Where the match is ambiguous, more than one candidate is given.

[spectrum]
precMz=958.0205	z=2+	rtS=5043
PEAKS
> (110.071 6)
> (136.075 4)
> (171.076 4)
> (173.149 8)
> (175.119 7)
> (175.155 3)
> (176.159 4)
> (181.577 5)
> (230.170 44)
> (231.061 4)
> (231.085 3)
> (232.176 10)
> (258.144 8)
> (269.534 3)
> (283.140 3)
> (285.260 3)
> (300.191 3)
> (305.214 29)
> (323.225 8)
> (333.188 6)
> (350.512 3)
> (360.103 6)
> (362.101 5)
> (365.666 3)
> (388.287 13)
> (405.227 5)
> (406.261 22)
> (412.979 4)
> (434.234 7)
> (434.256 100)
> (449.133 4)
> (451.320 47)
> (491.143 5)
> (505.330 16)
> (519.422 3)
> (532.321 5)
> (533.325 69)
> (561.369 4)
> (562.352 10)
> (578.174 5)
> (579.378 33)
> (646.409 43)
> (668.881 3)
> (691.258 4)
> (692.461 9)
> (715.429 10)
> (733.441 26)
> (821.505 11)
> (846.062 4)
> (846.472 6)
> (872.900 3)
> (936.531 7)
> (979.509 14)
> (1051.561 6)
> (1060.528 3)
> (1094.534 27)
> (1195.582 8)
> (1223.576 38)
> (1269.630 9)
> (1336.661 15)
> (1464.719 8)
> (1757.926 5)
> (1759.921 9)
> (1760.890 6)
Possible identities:
  [TMTpro]-EVLSMDDEIQK[TMTpro]: 99%
Formula: C70[13C]14H141N15[15N]4O28S; Error: -0.0 ppm; Matched intensity: 74%; Bond coverage: 10 of 10; Species: Mus musculus; Measured neutral mass: 1914.026 Da; Order taken from the database: none
Explained peaks: 231.061 is int. DD; 300.191 is int. VLS; 305.214 is cleaved tag; 360.103 is int. DDE; 362.101 is int. MDD; 406.261 is a1; 434.256 is b1; 449.133 is int. SMDD; 451.320 is y1; 491.143 is int. MDDE; 505.330 is a2; 533.325 is b2; 561.369 is y2-H2O; 562.352 is y2-NH3; 579.378 is y2; 646.409 is b3; 692.461 is y3; 715.429 is b4-H2O; 733.441 is b4; 821.505 is y4; 846.472 is b5-H2O; 936.531 is y5; 979.509 is b6; 1051.561 is y6; 1094.534 is b7; 1195.582 is a8; 1223.576 is b8; 1269.630 is y8; 1336.661 is b9; 1464.719 is b10

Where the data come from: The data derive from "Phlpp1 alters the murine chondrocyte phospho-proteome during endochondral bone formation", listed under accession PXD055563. The analysed material came from Mus musculus. The sample: material: chondrocytes; extract: total protein (unenriched); fraction: 06. The proteins were cleaved with trypsin. The peptides were measured on Orbitrap Fusion Lumos.